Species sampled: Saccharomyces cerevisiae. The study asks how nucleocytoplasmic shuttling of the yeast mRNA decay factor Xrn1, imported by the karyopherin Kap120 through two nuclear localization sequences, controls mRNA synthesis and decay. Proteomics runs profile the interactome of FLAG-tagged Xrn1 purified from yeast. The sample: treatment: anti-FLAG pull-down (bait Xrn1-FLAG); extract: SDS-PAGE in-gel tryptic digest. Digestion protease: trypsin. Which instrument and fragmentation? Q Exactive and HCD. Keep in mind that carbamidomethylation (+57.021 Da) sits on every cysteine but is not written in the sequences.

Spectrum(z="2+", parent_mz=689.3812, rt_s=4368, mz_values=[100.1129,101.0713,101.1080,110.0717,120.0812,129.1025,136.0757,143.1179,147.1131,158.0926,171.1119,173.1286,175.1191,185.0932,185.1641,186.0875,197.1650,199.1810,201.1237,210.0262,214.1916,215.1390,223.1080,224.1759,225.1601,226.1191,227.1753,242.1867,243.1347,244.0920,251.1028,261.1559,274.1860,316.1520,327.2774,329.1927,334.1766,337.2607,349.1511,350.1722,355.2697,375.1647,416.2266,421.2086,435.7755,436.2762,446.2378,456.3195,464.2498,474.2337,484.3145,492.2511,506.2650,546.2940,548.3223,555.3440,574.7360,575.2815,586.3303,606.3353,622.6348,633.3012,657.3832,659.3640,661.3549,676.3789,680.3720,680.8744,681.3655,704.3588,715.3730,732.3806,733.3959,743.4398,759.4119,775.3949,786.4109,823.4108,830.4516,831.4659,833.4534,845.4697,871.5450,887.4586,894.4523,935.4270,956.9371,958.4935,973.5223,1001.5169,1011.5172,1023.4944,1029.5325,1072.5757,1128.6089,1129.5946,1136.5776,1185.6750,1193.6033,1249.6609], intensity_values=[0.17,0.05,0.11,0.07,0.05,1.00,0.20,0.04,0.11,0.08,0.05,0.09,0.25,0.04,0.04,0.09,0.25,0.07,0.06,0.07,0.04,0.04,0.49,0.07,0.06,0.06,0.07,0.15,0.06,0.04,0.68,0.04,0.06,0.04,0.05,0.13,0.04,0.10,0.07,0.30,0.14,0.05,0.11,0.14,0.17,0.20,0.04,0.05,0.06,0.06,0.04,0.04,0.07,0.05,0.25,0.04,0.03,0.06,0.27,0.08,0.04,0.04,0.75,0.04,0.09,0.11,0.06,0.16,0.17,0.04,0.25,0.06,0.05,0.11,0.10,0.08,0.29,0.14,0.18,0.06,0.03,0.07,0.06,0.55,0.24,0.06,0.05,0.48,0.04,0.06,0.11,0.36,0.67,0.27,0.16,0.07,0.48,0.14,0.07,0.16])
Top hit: KILSNEQIYNR
Confidence: very likely, 90%
PTMs: none
Formula: C60H100N18O19
Cleavages seen: 4 of 10
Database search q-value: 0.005
Organism: Saccharomyces cerevisiae
Order not shown by the fragments: S4-N10
Matched peaks:
* 101.0713 = imm. Q
* 101.1080 = a1+
* 136.0757 = imm. Y
* 158.0926 = y1-NH3+
* 175.1191 = y1+
* 214.1916 = a2+
* 224.1759 = b2-H2O+
* 225.1601 = b2-NH3+
* 242.1867 = b2+
* 327.2774 = a3+
* 337.2607 = b3-H2O+
* 355.2697 = b3+
* 680.3720 = p-H2O++
* 680.8744 = p-NH3++
* 1023.4944 = y8+
* 1072.5757 = b9-NH3+
* 1136.5776 = y9+
* 1249.6609 = y10+